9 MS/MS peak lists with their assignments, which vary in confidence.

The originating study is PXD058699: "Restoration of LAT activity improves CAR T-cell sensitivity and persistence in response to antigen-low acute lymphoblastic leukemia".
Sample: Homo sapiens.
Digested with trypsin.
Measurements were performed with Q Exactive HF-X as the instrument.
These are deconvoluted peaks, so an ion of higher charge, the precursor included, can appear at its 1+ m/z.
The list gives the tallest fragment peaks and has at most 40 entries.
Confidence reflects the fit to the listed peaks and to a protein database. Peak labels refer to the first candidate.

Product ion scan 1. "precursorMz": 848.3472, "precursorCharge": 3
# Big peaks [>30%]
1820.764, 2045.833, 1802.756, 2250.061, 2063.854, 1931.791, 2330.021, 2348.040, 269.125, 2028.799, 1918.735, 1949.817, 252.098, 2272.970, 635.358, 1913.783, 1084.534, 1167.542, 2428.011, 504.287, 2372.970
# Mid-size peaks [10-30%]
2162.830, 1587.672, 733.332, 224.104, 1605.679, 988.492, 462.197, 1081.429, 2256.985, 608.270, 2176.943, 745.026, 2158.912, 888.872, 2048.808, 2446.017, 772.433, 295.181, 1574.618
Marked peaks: 252.098 = b3-17, 269.125 = b3, 295.181 = y2, 608.270 = b6-17, 635.358 = y6-98, 733.332 = y6, 988.492 = y9-98, 1081.429 = y18^2+, 1574.618 = y13, 1605.679 = y14-98, 1820.764 = y16-98, 1918.735 = y16, 1949.817 = y17-98, 2063.854 = y18-98, 2176.943 = y19-98
Possible peptides:
* NGPLNESQEDEEDSEHGTS(+79.97)LNR(+6.02) (confidence 0.60)
* NGPLNESQEDEEDSEHGT(+79.97)SLNR(+6.02) (confidence 0.30)
The doubt is over which residue is modified.

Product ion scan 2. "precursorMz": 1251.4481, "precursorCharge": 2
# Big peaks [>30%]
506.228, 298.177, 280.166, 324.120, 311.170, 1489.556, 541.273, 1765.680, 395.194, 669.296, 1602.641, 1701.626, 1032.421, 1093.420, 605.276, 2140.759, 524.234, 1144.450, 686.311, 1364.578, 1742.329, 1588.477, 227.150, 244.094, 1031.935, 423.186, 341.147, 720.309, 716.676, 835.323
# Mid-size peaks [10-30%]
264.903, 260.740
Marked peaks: 244.094 = b2, 280.166 = internal PVT-18, 298.177 = internal PVT, 311.170 = y2, 324.120 = b3-17, 341.147 = b3, 423.186 = b4-17, 524.234 = b5-17, 541.273 = y4-64, 605.276 = y4, 686.311 = b6-18, 720.309 = y5, 835.323 = y6, 1093.420 = y8, 1144.450 = y9-64
Possible peptides:
* QDPVTYIS(+79.97)ET(+79.97)DEEDDFM(+15.99)C(+57.02)K(+4.03) (confidence 0.75)
* QDPVTY(+79.97)IS(+79.97)ETDEEDDFM(+15.99)C(+57.02)K(+4.03) (confidence 0.05)
The doubt is over which residue is modified.

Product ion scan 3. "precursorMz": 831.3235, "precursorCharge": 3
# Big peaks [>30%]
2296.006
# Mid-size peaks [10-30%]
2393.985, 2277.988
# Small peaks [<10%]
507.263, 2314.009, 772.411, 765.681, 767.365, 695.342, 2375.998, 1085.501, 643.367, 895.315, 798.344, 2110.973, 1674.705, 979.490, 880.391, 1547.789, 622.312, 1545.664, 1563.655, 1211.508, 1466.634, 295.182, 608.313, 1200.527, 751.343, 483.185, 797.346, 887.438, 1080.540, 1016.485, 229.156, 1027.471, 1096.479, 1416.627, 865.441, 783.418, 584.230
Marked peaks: 229.156 = y4^2+, 622.312 = b5, 643.367 = y6, 751.343 = b6, 772.411 = y7, 880.391 = b7, 887.438 = y8, 1016.485 = y9, 1027.471 = b8, 1085.501 = y10-98, 1096.479 = b9-98, 1200.527 = y11-98, 1211.508 = b10-98
Possible peptides:
* R(+6.02)IAC(+57.02)DEEFS(+79.97)DS(+79.97)EDEGEGGR(+6.02)R(+6.02) (confidence 0.90)

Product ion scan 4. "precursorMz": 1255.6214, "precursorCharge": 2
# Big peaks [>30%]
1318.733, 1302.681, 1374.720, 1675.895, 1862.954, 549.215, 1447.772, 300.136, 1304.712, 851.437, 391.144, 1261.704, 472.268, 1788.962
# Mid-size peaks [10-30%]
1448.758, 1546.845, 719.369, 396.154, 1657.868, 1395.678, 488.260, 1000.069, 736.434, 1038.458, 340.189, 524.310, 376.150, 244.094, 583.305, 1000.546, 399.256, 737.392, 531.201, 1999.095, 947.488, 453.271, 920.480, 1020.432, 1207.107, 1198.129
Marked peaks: 244.094 = b2, 399.256 = y3, 453.271 = internal PIIE, 736.434 = y6, 737.392 = b7-98, 920.480 = y8-18, 1000.069 = y18^2+, 1198.129 = y21^2+, 1261.704 = y11, 1318.733 = y12, 1447.772 = y13, 1546.845 = y14, 1657.868 = y15-18, 1675.895 = y15, 1788.962 = y16, 1999.095 = y18
Possible peptides:
* DQST(+79.97)PIIEVEGPLLSDTHVTFK(+4.03) (confidence 0.60)
* DQS(+79.97)TPIIEVEGPLLSDTHVTFK(+4.03) (confidence 0.35)
The doubt is over which residue is modified.

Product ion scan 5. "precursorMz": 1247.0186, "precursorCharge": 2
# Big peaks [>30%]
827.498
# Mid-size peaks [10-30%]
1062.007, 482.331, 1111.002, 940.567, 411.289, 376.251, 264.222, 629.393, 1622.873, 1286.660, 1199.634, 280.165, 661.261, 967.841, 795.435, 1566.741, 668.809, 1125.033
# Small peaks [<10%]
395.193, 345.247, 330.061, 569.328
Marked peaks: 264.222 = y2, 411.289 = y3, 482.331 = y4, 629.393 = y5, 827.498 = y7, 940.567 = y8, 1111.002 = y20-98^2+
Possible peptides:
* SSPSLDSGDS(+79.97)DS(+79.97)EELPTFAFLK(+4.03) (confidence 0.10)
* SSPSLDS(+79.97)GDSDS(+79.97)EELPTFAFLK(+4.03) (confidence 0.10)
* SSPS(+79.97)LDSGDSDS(+79.97)EELPTFAFLK(+4.03) (confidence 0.10)
* SSPSLDS(+79.97)GDS(+79.97)DSEELPTFAFLK(+4.03) (confidence 0.10)
The doubt is over which residue is modified.

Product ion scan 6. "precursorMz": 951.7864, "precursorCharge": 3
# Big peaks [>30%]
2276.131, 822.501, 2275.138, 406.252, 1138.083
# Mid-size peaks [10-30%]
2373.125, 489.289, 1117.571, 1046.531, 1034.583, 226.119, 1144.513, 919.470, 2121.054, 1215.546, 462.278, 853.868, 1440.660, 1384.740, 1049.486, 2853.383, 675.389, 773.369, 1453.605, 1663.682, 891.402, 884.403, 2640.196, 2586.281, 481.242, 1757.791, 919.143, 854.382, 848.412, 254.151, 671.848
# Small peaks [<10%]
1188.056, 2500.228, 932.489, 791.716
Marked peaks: 462.278 = y4, 481.242 = b5, 822.501 = y7, 1034.583 = y9, 1138.083 = y22-98^2+, 1384.740 = y13-98, 1440.660 = b15-18, 2121.054 = y20-98, 2275.138 = y22-98, 2276.131 = y22-98 iso1, 2373.125 = y22
Possible peptides:
* APSPQPGPGPIC(+57.02)PDSPPS(+79.97)PDPTR(+6.02)PPSR(+6.02) (confidence 0.70)
* APSPQPGPGPIC(+57.02)PDS(+79.97)PPSPDPTR(+6.02)PPSR(+6.02) (confidence 0.20)
The doubt is over which residue is modified.

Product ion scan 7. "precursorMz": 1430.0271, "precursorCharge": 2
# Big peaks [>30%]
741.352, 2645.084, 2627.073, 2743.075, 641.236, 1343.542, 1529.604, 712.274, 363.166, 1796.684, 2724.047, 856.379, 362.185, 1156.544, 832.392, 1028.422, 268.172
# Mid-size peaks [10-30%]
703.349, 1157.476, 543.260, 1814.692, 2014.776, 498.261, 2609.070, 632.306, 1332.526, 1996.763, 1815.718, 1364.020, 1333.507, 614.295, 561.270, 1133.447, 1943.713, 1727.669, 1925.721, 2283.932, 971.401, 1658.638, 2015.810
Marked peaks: 268.172 = y2, 498.261 = y4, 741.352 = y7, 856.379 = y8, 971.401 = y9, 1028.422 = y10, 1157.476 = y11, 1343.542 = y13, 1529.604 = y15, 1658.638 = y16, 1727.669 = y17-98, 1814.692 = y18-98, 1943.713 = y19-98, 2014.776 = y20-98, 2283.932 = y23-98
Possible peptides:
* QPAT(+79.97)PTAAESS(+79.97)EGEGEEGDDGGETESR(+6.02) (confidence 0.70)
* QPAT(+79.97)PTAAES(+79.97)SEGEGEEGDDGGETESR(+6.02) (confidence 0.20)
The doubt is over which residue is modified.

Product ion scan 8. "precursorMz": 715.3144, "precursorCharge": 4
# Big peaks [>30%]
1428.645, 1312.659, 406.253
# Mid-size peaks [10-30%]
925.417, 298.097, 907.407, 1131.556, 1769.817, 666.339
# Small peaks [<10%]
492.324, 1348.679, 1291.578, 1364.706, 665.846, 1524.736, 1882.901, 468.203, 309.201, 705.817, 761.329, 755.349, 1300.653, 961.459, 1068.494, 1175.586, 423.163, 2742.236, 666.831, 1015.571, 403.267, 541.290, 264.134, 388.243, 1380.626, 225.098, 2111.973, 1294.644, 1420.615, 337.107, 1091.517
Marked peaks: 225.098 = b2, 423.163 = b4-98, 492.324 = y4, 1364.706 = y11, 1524.736 = y12, 1769.817 = y14, 1882.901 = y15
Possible peptides:
* HSES(+79.97)PGATELNMC(+57.02)HSNC(+57.02)QNK(+4.03)PTLR(+6.02) (confidence 0.80)
* HSESPGAT(+79.97)ELNMC(+57.02)HSNC(+57.02)QNK(+4.03)PTLR(+6.02) (confidence 0.05)
The doubt is over which residue is modified.

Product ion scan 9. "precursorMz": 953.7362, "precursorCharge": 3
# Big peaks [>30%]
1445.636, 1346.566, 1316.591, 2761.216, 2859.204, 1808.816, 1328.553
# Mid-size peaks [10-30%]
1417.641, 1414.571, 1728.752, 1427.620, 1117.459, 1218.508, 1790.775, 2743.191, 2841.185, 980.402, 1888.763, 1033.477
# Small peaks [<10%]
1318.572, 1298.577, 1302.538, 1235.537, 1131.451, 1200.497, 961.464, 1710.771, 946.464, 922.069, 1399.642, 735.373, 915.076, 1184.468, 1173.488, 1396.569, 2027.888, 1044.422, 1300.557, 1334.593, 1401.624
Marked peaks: 980.402 = b10, 1033.477 = y9-98, 1044.422 = y8, 1117.459 = b11, 1131.451 = y9, 1200.497 = b12-18, 1218.508 = b12, 1316.591 = y12-98, 1318.572 = a13, 1328.553 = b13-18, 1346.566 = b13, 1396.569 = y12-18, 1414.571 = y12, 1417.641 = a14, 1427.620 = b14-18, 1445.636 = b14, 1728.752 = b17, 2859.204 = parent
Possible peptides:
* R(+6.02)GGGDEESGEHTQVPADSPDS(+79.97)QEEQK(+4.03) (confidence 0.85)